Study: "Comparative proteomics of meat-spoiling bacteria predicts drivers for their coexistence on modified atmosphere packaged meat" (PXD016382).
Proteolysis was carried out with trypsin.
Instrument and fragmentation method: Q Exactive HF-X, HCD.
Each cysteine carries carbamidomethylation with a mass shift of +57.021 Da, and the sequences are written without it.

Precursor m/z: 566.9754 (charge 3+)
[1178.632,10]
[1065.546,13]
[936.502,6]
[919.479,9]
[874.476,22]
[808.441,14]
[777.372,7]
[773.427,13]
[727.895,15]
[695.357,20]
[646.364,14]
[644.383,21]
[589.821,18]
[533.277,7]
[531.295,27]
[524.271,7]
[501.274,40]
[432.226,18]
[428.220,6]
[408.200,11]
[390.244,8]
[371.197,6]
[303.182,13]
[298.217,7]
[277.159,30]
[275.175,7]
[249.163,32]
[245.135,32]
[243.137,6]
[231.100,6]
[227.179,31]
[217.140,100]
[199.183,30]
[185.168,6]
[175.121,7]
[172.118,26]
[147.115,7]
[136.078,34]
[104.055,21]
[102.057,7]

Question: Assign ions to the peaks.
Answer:
147.115: y1
275.175: y2
501.274: y4
695.357: y6
808.441: y7
936.502: y8
1065.546: y9
533.277: y9++
1178.632: y10
589.821: y10++
646.364: y11++
727.895: y12++
245.135: b2
408.200: b3
919.479: y8-NH3
524.271: y9-H2O++
217.140: a2
199.183: int. LL-CO
227.179: int. LL
243.137: int. LE
249.163: int. LY-CO
277.159: int. LY
371.197: int. LEQ
390.244: int. LYL
428.220: int. EQLG
102.057: imm. E
104.055: imm. M
136.078: imm. Y

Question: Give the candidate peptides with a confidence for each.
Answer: MLYLLEQLGHPEQK
Conf.: 0.99